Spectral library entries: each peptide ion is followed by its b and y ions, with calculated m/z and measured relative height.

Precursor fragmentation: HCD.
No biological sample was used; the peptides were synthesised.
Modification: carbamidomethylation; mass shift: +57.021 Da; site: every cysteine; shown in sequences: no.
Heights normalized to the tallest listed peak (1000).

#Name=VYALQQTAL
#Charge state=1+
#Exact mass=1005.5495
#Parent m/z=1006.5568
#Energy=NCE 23
Peak: 203.139 / 11 y2
Peak: 263.139 / 37 b2
Peak: 304.187 / 12 y3
Peak: 334.176 / 227 b3
Peak: 432.245 / 253 y4
Peak: 447.260 / 175 b4
Peak: 560.304 / 370 y5
Peak: 575.319 / 500 b5
Peak: 673.388 / 188 y6
Peak: 703.377 / 686 b6
Peak: 744.425 / 123 y7
Peak: 804.425 / 836 b7
Peak: 875.462 / 1000 b8
Peak: 907.488 / 17 y8
$$$$

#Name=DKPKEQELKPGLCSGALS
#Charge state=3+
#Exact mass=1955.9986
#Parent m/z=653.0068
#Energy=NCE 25
Peak: 106.050 / 146 y1
Peak: 219.134 / 223 y2
Peak: 244.129 / 40 b2
Peak: 434.225 / 7 y5
Peak: 484.756 / 13 b8²⁺
Peak: 548.803 / 48 b9²⁺
Peak: 597.330 / 9 b10²⁺
Peak: 682.383 / 13 b12²⁺
Peak: 726.378 / 13 b6
Peak: 762.398 / 41 b13²⁺
Peak: 805.914 / 38 b14²⁺
Peak: 834.425 / 136 b15²⁺
Peak: 855.421 / 26 b7
Peak: 857.446 / 48 y16²⁺
Peak: 861.413 / 82 y9
Peak: 869.943 / 1000 b16²⁺
Peak: 926.485 / 213 b17²⁺
Peak: 968.505 / 37 b8
Peak: 1096.600 / 15 b9
$$$$

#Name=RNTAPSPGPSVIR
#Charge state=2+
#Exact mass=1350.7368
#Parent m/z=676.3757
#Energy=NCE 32
Peak: 175.119 / 1000 y1
Peak: 271.151 / 79 b2
Peak: 288.203 / 73 y2
Peak: 363.219 / 43 y7²⁺
Peak: 372.199 / 137 b3
Peak: 439.728 / 52 b9²⁺
Peak: 443.236 / 321 b4
Peak: 627.321 / 582 b6
Peak: 725.430 / 222 y7
Peak: 781.395 / 191 b8
Peak: 812.462 / 66 y8
Peak: 909.515 / 647 y9
Peak: 965.480 / 145 b10
Peak: 980.552 / 226 y10
Peak: 1064.548 / 277 b11
Peak: 1081.600 / 221 y11
Peak: 1177.632 / 470 b12
Peak: 1195.643 / 454 y12
$$$$

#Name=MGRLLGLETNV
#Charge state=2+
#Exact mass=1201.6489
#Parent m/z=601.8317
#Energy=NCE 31
Peak: 118.086 / 92 y1
Peak: 189.069 / 8 b2
Peak: 232.129 / 455 y2
Peak: 314.684 / 5 b6²⁺
Peak: 333.177 / 198 y3
Peak: 345.170 / 114 b3
Peak: 371.226 / 78 b7²⁺
Peak: 435.747 / 260 b8²⁺
Peak: 458.254 / 129 b4
Peak: 462.219 / 21 y4
Peak: 486.271 / 147 b9²⁺
Peak: 571.338 / 540 b5
Peak: 575.304 / 5 y5
Peak: 628.360 / 285 b6
Peak: 632.325 / 14 y6
Peak: 741.444 / 839 b7
Peak: 870.487 / 1000 b8
Peak: 971.534 / 390 b9
Peak: 1014.594 / 15 y9
Peak: 1071.616 / 23 y10
Peak: 1085.577 / 172 b10
$$$$

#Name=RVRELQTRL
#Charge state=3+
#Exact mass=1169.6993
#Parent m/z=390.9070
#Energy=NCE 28
Peak: 132.102 / 246 y1
Peak: 206.643 / 296 b3²⁺
Peak: 256.177 / 202 b2
Peak: 271.164 / 382 b4²⁺
Peak: 389.251 / 643 y3
Peak: 391.735 / 335 b6²⁺
Peak: 442.259 / 298 b7²⁺
Peak: 458.272 / 141 y7²⁺
Peak: 507.806 / 608 y8²⁺
Peak: 517.309 / 1000 y4
Peak: 630.393 / 366 y5
Peak: 759.436 / 186 y6
$$$$

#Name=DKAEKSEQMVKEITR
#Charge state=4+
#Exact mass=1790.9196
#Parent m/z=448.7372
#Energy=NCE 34
Peak: 175.119 / 651 y1
Peak: 195.129 / 26 y3²⁺
Peak: 216.134 / 28 y5³⁺
Peak: 244.129 / 154 b2
Peak: 276.167 / 526 y2
Peak: 323.698 / 213 y5²⁺
Peak: 373.232 / 76 y6²⁺
Peak: 389.251 / 731 y3
Peak: 394.693 / 29 b7²⁺
Peak: 407.548 / 13 y10³⁺
Peak: 438.752 / 104 y7²⁺
Peak: 458.722 / 108 b8²⁺
Peak: 468.566 / 45 b12³⁺
Peak: 493.261 / 76 y12³⁺
Peak: 502.781 / 105 y8²⁺
Peak: 516.940 / 532 y13³⁺
Peak: 518.293 / 1000 y4
Peak: 524.242 / 61 b9²⁺
Peak: 559.638 / 50 y14³⁺
Peak: 567.303 / 96 y9²⁺
Peak: 572.304 / 70 b5
Peak: 573.777 / 17 b10²⁺
Peak: 610.819 / 393 y10²⁺
Peak: 646.388 / 461 y5
Peak: 674.866 / 200 y11²⁺
Peak: 739.388 / 39 y12²⁺
Peak: 745.457 / 132 y6
Peak: 876.497 / 80 y7
Peak: 916.437 / 35 b8
Peak: 1004.556 / 14 y8
Peak: 1047.478 / 32 b9
Peak: 1146.546 / 13 b10
$$$$

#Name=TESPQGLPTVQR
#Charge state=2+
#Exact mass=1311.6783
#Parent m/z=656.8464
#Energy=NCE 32
Peak: 175.119 / 75 y1
Peak: 231.098 / 277 b2
Peak: 303.178 / 53 y2
Peak: 318.130 / 86 b3
Peak: 402.246 / 22 y3
Peak: 449.759 / 27 y8²⁺
Peak: 498.285 / 480 y9²⁺
Peak: 503.294 / 34 y4
Peak: 541.801 / 106 y10²⁺
Peak: 543.241 / 8 b5
Peak: 600.346 / 1000 y5
Peak: 713.430 / 78 y6
Peak: 770.452 / 502 y7
Peak: 898.510 / 148 y8
Peak: 995.563 / 253 y9
Peak: 1082.595 / 123 y10
$$$$

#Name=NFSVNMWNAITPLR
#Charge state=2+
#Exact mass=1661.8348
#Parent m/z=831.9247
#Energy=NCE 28
Peak: 175.119 / 95 y1
Peak: 262.119 / 715 b2
Peak: 288.203 / 25 y2
Peak: 349.151 / 205 b3
Peak: 385.256 / 768 y3
Peak: 448.219 / 48 b4
Peak: 486.303 / 906 y4
Peak: 562.262 / 90 b5
Peak: 599.388 / 250 y5
Peak: 608.319 / 13 y10²⁺
Peak: 657.853 / 10 y11²⁺
Peak: 670.425 / 291 y6
Peak: 693.302 / 164 b6
Peak: 701.369 / 21 y12²⁺
Peak: 774.903 / 10 y13²⁺
Peak: 784.468 / 667 y7
Peak: 879.382 / 48 b7
Peak: 970.547 / 947 y8
Peak: 993.425 / 26 b8
Peak: 1064.462 / 68 b9
Peak: 1101.587 / 345 y9
Peak: 1177.546 / 37 b10
Peak: 1215.630 / 1000 y10
Peak: 1278.594 / 22 b11
Peak: 1314.699 / 276 y11
Peak: 1401.731 / 402 y12
$$$$

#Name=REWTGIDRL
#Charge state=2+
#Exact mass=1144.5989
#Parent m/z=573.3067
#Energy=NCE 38
Peak: 132.102 / 257 y1
Peak: 286.151 / 152 b2
Peak: 288.203 / 743 y2
Peak: 403.230 / 29 y3
Peak: 472.230 / 64 b3
Peak: 495.256 / 60 y8²⁺
Peak: 507.759 / 278 b8²⁺
Peak: 630.299 / 526 b5
Peak: 743.383 / 327 b6
Peak: 858.410 / 1000 b7
Peak: 860.462 / 364 y7
Peak: 989.505 / 249 y8
$$$$

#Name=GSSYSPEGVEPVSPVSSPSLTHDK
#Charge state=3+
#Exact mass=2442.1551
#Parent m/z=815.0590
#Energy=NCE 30
Peak: 145.061 / 103 b2
Peak: 147.113 / 214 y1
Peak: 200.103 / 119 y3²⁺
Peak: 232.093 / 90 b3
Peak: 262.140 / 97 y2
Peak: 395.156 / 87 b4
Peak: 399.199 / 374 y3
Peak: 482.188 / 182 b5
Peak: 500.246 / 208 y4
Peak: 584.304 / 471 y11²⁺
Peak: 627.820 / 342 y12²⁺
Peak: 700.362 / 106 y6
Peak: 725.880 / 316 y14²⁺
Peak: 790.402 / 122 y15²⁺
Peak: 797.415 / 930 y7
Peak: 884.447 / 357 y8
Peak: 971.479 / 958 y9
Peak: 981.494 / 1000 y19²⁺
Peak: 993.416 / 168 b10
Peak: 1025.010 / 211 y20²⁺
Peak: 1070.548 / 108 y10
Peak: 1167.600 / 698 y11
Peak: 1189.537 / 98 b12
Peak: 1254.632 / 463 y12
Peak: 1276.569 / 99 b13
Peak: 1353.701 / 105 y13
Peak: 1450.754 / 540 y14
$$$$